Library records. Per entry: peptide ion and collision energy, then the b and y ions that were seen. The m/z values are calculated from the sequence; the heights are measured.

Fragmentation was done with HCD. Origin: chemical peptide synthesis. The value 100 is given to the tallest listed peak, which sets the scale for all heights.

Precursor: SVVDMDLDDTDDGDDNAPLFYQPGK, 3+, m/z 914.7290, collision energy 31
147.113	26 = y1
187.108	73 = b2
204.134	26 = y2
286.176	27 = b3
301.187	100 = y3
401.203	24 = b4
426.734	7 = y7^2
429.246	23 = y4
475.261	24 = y8^2
510.779	2 = y9^2
532.244	16 = b5
592.309	12 = y5
625.314	1 = y11^2
647.271	26 = b6
711.338	20 = y13^2
739.377	31 = y6
760.355	1 = b7
826.365	4 = y15^2
852.461	9 = y7
875.382	2 = b8
934.403	1 = y17^2
949.514	97 = y8
1249.621	1 = y11
1421.670	2 = y13
1536.697	2 = y14
1651.724	1 = y15

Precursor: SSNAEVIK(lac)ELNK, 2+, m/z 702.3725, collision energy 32
147.113	15 = y1
175.071	5 = b2
261.156	13 = y2
289.114	13 = b3
360.151	16 = b4
374.240	11 = y3
451.235	1 = b8^2
458.279	1 = y7^2
489.194	5 = b5
503.282	18 = y4
588.262	2 = b6
615.340	1 = y10^2
658.856	1 = y11^2
703.398	100 = y5
816.483	40 = y6
915.551	33 = y7
1030.505	8 = b9
1044.594	28 = y8
1115.631	8 = y9
1229.674	1 = y10

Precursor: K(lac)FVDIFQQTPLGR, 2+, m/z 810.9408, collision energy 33
175.119	26 = y1
232.140	11 = y2
348.192	67 = b2
442.277	58 = y4
447.260	43 = b3
543.325	25 = y5
562.287	40 = b4
671.383	27 = y6
675.371	8 = b5
799.442	32 = y7
822.440	4 = b6
946.510	100 = y8
1059.595	50 = y9
1174.621	95 = y10
1273.690	87 = y11
1420.758	20 = y12

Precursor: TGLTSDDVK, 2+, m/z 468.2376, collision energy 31
147.113	94 = y1
159.076	70 = b2
246.181	51 = y2
272.160	25 = b3
361.208	24 = y3
417.714	3 = y8^2
476.235	17 = y4
563.267	46 = y5
575.267	3 = b6
664.315	100 = y6
690.294	2 = b7
777.399	20 = y7
834.420	32 = y8

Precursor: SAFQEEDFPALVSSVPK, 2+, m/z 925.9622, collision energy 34
147.113	21 = y1
159.076	19 = b2
244.166	100 = y2
306.145	28 = b3
343.234	7 = y3
430.266	7 = y4
434.203	6 = b4
449.274	3 = y9^2
517.298	39 = y5
563.246	9 = b5
616.366	21 = y6
729.451	10 = y7
800.488	4 = y8
807.316	4 = b7
897.540	74 = y9
954.384	5 = b8
1044.609	21 = y10
1159.636	21 = y11
1235.558	3 = b11
1288.678	19 = y12
1417.721	27 = y13

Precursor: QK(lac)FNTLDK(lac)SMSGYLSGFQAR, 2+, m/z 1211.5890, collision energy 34
175.119	58 = y1
246.156	13 = y2
329.182	63 = b2
374.215	22 = y3
476.250	9 = b3
521.283	12 = y4
578.305	40 = y5
665.337	45 = y6
778.421	42 = y7
941.484	13 = y8
998.505	32 = y9
1085.537	69 = y10
1216.578	47 = y11
1303.610	100 = y12
1503.726	64 = y13
1618.753	61 = y14
1731.837	18 = y15
1832.885	19 = y16

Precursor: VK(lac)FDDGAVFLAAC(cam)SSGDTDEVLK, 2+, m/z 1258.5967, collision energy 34
147.113	20 = y1
260.197	21 = y2
300.192	100 = b2
359.265	15 = y3
447.260	16 = b3
488.308	25 = y4
562.287	12 = b4
603.335	9 = y5
704.383	47 = y6
805.373	37 = b7
819.409	11 = y7
876.431	29 = y8
904.441	13 = b8
963.463	28 = y9
1050.495	39 = y10
1051.510	24 = b9
1352.600	12 = y13